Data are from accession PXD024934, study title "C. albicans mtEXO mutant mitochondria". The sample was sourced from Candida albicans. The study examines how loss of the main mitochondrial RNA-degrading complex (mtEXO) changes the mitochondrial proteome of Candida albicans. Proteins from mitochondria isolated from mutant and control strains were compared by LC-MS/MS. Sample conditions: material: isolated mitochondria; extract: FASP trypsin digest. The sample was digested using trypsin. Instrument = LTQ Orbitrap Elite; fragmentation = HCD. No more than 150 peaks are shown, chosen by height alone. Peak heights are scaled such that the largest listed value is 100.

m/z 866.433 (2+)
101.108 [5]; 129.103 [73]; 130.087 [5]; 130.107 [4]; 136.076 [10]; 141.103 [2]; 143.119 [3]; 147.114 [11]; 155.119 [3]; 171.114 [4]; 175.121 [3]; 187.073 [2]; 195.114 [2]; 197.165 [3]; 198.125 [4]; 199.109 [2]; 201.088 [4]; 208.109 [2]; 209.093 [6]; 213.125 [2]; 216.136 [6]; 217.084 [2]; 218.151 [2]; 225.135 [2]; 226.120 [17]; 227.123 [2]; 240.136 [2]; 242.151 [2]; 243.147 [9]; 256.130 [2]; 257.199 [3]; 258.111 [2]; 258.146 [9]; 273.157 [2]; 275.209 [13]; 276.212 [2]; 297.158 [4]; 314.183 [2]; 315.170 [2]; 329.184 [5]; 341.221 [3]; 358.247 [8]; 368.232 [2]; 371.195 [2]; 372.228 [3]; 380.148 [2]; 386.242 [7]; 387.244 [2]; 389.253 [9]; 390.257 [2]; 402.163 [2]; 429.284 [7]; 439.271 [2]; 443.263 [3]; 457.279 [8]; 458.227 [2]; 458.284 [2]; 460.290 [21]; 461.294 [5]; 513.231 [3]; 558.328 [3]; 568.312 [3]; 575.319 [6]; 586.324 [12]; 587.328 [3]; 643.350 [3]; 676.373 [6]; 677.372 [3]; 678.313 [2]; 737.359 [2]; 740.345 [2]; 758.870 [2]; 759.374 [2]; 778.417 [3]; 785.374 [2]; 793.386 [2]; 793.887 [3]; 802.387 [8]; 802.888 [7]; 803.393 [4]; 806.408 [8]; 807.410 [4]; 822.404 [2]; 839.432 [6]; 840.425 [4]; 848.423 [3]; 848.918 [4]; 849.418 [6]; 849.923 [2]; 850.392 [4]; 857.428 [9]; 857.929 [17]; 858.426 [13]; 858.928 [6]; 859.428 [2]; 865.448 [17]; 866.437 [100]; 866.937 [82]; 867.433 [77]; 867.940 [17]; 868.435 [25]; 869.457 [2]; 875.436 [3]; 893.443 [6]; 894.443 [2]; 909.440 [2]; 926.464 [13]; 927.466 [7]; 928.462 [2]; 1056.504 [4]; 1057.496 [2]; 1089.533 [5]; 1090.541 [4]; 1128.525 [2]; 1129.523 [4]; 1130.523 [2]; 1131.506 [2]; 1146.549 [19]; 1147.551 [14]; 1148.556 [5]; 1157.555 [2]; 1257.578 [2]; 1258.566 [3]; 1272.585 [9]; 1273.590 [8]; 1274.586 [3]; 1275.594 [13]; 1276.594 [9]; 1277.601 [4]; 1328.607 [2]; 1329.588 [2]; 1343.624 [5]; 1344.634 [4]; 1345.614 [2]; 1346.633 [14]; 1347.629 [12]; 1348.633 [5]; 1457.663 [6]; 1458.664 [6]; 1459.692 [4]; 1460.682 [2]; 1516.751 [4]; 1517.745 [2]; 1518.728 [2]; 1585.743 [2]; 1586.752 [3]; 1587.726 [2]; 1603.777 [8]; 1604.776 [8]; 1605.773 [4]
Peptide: KSGLAEGYSYTDANKK
Estimated probability: 99%
PTMs: none; Share of listed intensity explained: 87%; Bonds covered: 15 of 15; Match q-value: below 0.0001; Organism: Candida albicans; Residues whose order the peaks leave open: none
Peak labels: 101.108 is a1, 129.103 is y1-H2O, 130.087 is y1-NH3, 130.107 is y1-H2O isotope, 136.076 is Imm-Y, 143.119 is int(GL-CO), 147.114 is y1, 171.114 is int(GL), 187.073 is int(EG), 198.125 is b2-H2O, 199.109 is b2-NH3, 201.088 is int(AE), 216.136 is b2, 217.084 is int(TD), 240.136 is int(SGL-H2O), 242.151 is int(GLA), 243.147 is int(NK), 256.130 is b3-NH3, 257.199 is y2-H2O, 258.111 is int(AEG), 258.146 is int(SGL), 273.157 is b3, 275.209 is y2, 276.212 is y2 isotope, 314.183 is int(ANK), 329.184 is int(SGLA), 358.247 is a4, 368.232 is b4-H2O, 371.195 is int(GLAE), 372.228 is y3-NH3, 380.148 is int(YTD), 386.242 is b4, 387.244 is b4 isotope, 389.253 is y3, 390.257 is y3 isotope, 402.163 is int(TDAN), 429.284 is a5, 439.271 is b5-H2O, 443.263 is y4-NH3, 457.279 is b5, 458.284 is b5 isotope, 460.290 is y4, 461.294 is y4 isotope, 558.328 is a6, 568.312 is b6-H2O, 575.319 is y5, 586.324 is b6, 587.328 is b6 isotope, 643.350 is b7, 676.373 is y6, 677.372 is y6 isotope, 758.870 is y14^2+, 759.374 is y14^2+ isotope, 778.417 is a8, 793.386 is b15^2+, 793.887 is b15^2+ isotope, 802.387 is y15^2+, 802.888 is y15^2+ isotope, 803.393 is y15^2+ 2nd isotope, 806.408 is b8, 807.410 is b8 isotope, 822.404 is y7-NH3, 839.432 is y7, 857.428 is precursor-H2O^2+, 857.929 is precursor-NH3^2+, 858.426 is precursor-NH3^2+ isotope, 858.928 is precursor-NH3^2+ 2nd isotope, 859.428 is precursor-NH3^2+ 3rd isotope, 865.448 is a9, 866.437 is precursor^2+, 866.937 is precursor^2+ isotope, 867.433 is precursor^2+ 2nd isotope, 867.940 is precursor^2+ 3rd isotope, 875.436 is b9-H2O, 893.443 is b9, 894.443 is b9 isotope, 909.440 is y8-NH3, 926.464 is y8, 927.466 is y8 isotope, 928.462 is y8 2nd isotope, 1056.504 is b10, 1089.533 is y9, 1090.541 is y9 isotope, 1129.523 is y10-NH3, 1130.523 is y10-NH3 isotope, 1146.549 is y10, 1147.551 is y10 isotope, 1148.556 is y10 2nd isotope, 1157.555 is b11, 1257.578 is y11-H2O, 1258.566 is y11-NH3, 1272.585 is b12, 1273.590 is b12 isotope, 1274.586 is b12 2nd isotope, 1275.594 is y11, 1276.594 is y11 isotope, 1277.601 is y11 2nd isotope, 1328.607 is y12-H2O, 1343.624 is b13, 1344.634 is b13 isotope, 1346.633 is y12, 1347.629 is y12 isotope, 1348.633 is y12 2nd isotope, 1457.663 is b14, 1458.664 is b14 isotope, 1516.751 is y14, 1517.745 is y14 isotope, 1586.752 is y15-NH3, 1603.777 is y15, 1604.776 is y15 isotope, 1605.773 is y15 2nd isotope